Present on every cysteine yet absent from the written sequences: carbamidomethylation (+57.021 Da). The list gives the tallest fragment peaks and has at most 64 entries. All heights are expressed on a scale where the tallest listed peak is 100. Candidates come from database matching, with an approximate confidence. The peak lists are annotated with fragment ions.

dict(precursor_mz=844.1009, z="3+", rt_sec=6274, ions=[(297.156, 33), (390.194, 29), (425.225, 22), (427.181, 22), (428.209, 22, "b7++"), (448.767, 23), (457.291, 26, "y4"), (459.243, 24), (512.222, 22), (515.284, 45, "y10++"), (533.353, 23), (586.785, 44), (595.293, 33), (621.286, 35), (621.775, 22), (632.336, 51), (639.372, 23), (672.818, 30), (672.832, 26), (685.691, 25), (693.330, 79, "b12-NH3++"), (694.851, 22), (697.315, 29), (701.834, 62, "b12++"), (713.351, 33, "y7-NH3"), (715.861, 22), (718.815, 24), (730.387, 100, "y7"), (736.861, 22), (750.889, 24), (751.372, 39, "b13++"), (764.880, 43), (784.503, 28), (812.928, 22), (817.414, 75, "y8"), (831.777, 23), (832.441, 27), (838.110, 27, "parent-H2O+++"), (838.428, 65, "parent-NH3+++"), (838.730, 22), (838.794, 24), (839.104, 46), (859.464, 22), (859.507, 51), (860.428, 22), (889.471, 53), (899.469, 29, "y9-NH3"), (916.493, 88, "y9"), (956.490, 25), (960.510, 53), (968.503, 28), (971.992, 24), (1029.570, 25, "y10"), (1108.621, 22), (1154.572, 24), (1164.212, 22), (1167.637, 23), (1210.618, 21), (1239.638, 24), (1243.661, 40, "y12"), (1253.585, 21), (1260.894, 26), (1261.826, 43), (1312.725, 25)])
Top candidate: QEFALHEVYAVDVLVSSGEGKPR (0.90)
Mods: none; Chemical formula: C113H176N30O36; Monoisotopic mass: 2529.2864 Da; Intensity explained: 35%; Backbone bonds with an ion: 8 of 22; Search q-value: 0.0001; Stretches of unproven order: Q1-E7, V8-V11, S17-E19, G20-R23

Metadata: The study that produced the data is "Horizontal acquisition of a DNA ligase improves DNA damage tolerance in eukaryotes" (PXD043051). The sample was obtained from Adineta vaga. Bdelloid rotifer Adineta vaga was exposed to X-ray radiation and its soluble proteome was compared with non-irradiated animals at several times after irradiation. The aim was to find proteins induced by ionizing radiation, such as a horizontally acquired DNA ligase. Recorded for this sample: material: whole animal soluble protein extract. Enzyme used for proteolysis: trypsin. For these measurements the instrument was timsTOF Pro.